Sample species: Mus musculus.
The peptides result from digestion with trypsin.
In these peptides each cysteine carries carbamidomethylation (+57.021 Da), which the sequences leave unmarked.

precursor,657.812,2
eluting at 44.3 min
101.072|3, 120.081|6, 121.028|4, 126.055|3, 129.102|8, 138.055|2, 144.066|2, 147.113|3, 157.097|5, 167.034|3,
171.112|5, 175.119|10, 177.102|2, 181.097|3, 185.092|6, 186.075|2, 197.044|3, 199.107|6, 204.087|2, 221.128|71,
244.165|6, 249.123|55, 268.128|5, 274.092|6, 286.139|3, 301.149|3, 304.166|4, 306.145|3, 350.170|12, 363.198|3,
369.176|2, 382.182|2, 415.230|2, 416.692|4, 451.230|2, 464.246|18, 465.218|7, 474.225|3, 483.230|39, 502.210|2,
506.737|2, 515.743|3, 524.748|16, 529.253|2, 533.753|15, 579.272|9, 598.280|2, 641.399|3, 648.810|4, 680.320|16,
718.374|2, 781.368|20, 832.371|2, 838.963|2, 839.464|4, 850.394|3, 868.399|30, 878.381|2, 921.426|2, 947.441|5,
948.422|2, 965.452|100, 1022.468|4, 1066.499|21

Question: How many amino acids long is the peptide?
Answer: Peptide length = 12 residues.

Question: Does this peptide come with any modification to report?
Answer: None.

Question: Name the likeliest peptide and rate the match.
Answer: TFTPSTTDTSTR (0.99)

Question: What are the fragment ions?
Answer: 965.452: y9, 221.128: a2, 249.123: b2, 483.230: y9(2+), 868.399: y8, 1066.499: y10, 781.368: y7, 464.246: y4, 524.748: y10-H2O(2+), 680.320: y6, 533.753: y10(2+), 350.170: b3, 175.119: y1, 579.272: y5, 185.092: PS internal, 120.081: immonium F, 199.107: TP internal, 947.441: y9-H2O, 268.128: TPS-H2O internal, 171.112: TP-CO internal, 157.097: PS-CO internal, 648.810: p-H2O(2+), 850.394: y8-H2O, 181.097: TP-H2O internal, 474.225: y9-H2O(2+), 363.198: y3, 286.139: TPS internal, 502.210: PSTTD internal, 598.280: y11-H2O(2+), 382.182: y7-H2O(2+), 948.422: y9-NH3

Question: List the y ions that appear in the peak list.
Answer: y1, y3, y4, y5, y6, y7, y8, y9 and y10.

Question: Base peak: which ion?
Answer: m/z 965.452 represents y9, namely the last 9 residues (PSTTDTSTR), charge 1+.

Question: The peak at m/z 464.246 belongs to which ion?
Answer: m/z 464.246 = y4; the last 4 residues (TSTR), charge 1+.